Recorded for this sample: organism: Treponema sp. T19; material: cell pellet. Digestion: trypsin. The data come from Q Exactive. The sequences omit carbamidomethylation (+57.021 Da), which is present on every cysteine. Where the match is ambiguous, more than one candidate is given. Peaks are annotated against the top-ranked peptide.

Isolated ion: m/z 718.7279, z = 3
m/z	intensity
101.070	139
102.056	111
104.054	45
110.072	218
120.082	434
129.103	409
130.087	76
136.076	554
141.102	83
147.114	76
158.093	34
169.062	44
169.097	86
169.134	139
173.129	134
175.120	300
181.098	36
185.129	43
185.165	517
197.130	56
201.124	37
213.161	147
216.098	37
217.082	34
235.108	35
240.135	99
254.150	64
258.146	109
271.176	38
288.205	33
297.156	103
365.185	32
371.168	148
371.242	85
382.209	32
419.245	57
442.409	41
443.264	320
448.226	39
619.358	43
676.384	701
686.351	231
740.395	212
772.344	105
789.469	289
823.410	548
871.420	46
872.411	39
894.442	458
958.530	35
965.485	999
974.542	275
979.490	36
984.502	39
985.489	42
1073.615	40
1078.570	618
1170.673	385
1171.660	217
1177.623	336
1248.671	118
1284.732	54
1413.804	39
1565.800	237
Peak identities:
101.070,immonium Q
102.056,immonium E
104.054,immonium M
158.093,y1-NH3
175.120,y1
185.165,a2
213.161,b2
240.135,internal GTV-H2O
254.150,internal PVG
258.146,internal GTV
271.176,y2-NH3
288.205,y2
382.209,internal PVGQ
419.245,y3
619.358,y5
676.384,y6
789.469,y7
871.420,b8
974.542,y9
984.502,b9
1073.615,y10
1170.673,y11
Assignment: IVDDNGKELPVGQLGTVMIR
How sure: 0.99
Modifications: none
Calculated monoisotopic mass: 2153.1514 Da
Precursor error: +4.8 ppm
Matched intensity: 32%
Backbone bonds with an ion: 11 of 19
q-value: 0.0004
Residues whose order the peaks leave open: I1-V2, D3-E8, G12-Q13, T16-V17